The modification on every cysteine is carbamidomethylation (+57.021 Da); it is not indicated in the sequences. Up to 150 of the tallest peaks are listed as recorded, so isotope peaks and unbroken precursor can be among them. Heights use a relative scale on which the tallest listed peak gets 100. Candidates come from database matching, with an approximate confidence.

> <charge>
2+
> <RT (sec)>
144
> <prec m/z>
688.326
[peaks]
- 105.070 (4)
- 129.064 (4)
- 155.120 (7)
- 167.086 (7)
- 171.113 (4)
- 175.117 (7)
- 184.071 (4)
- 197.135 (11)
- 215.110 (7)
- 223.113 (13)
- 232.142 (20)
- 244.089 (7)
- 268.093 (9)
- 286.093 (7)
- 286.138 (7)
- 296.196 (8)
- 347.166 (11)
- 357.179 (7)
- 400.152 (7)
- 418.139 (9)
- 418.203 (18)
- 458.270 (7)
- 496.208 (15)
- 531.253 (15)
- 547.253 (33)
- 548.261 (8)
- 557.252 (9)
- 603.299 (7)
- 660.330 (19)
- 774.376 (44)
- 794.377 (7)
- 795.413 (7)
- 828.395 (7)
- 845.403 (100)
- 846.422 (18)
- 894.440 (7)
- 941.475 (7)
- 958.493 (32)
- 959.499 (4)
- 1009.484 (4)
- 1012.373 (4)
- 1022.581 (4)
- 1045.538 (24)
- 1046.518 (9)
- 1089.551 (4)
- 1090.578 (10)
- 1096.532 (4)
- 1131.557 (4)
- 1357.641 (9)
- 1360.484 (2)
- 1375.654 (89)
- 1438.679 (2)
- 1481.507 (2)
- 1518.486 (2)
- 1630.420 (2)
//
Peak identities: 175.117: y1, 232.142: y2, 347.166: y3, 418.203: y4, 547.253: y5, 660.330: y6, 774.376: y7, 845.403: y8, 958.493: y9, 1045.538: y10, 129.064: b2, 244.089: b3, 215.110: y2-NH3, 828.395: y8-NH3, 941.475: y9-NH3, 400.152: b5-H2O, 357.179: int. NIE, 548.261: y5 iso1, 959.499: y9 iso1
Top candidate: GADSSLANIEADGR
Est. probability: 99%
Alternative assignments: nothing close
Modifications: none; Molecular formula: C54H90N18O24; Monoisotopic mass: 1374.6375 Da; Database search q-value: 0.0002; Measured neutral mass: 1374.637 Da; Order not fixed by the main ion series: G1-A2

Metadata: Conditions of this sample: organism: Physcomitrella patens. Digestion of the proteins employed trypsin. MS/MS acquired on TripleTOF 5600.